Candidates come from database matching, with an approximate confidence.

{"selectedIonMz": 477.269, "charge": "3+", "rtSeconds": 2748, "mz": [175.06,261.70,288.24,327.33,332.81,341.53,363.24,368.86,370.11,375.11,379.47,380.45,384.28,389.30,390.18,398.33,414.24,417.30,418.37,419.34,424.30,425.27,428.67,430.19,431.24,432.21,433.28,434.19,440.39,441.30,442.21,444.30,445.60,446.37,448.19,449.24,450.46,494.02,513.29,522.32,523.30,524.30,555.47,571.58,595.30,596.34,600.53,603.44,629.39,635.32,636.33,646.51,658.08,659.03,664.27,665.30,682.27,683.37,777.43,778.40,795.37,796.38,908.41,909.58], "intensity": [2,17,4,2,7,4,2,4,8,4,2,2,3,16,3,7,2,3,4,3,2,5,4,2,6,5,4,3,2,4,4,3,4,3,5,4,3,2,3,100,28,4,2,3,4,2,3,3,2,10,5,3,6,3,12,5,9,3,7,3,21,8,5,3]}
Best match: HSLGAESLIPHLR - firm, 99%
Bonds covered: 8 of 12; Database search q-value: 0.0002; Source protein: Fatty acid desaturase (TCDM_09541, V5D5L9); Protein's organism: Trypanosoma cruzi; Measured neutral mass: 1428.785 Da
Fragment ions: y1 = 175.06, y4 2+ = 261.70, y2 = 288.24, b8-H2O 2+ = 389.30, y7 2+ = 418.37, y3 = 425.27, b5-H2O = 448.19, y4 = 522.32, y4 M+1 = 523.30, b6 = 595.30, y11 2+ = 603.44, y5 = 635.32, y5 M+1 = 636.33, b7-H2O = 664.27, b7-H2O M+1 = 665.30, b7 = 682.27, b7 M+1 = 683.37, b8 = 795.37, b8 M+1 = 796.38, b9 = 908.41, b9 M+1 = 909.58

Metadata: Taxonomy: Trypanosoma cruzi Dm28c. Sample conditions: strain: Dm28c; genotype: wild type. The proteins were cleaved with trypsin. MS/MS acquired on LTQ Orbitrap XL ETD. Fragments were measured at unit resolution, so match them within 0.5 m/z.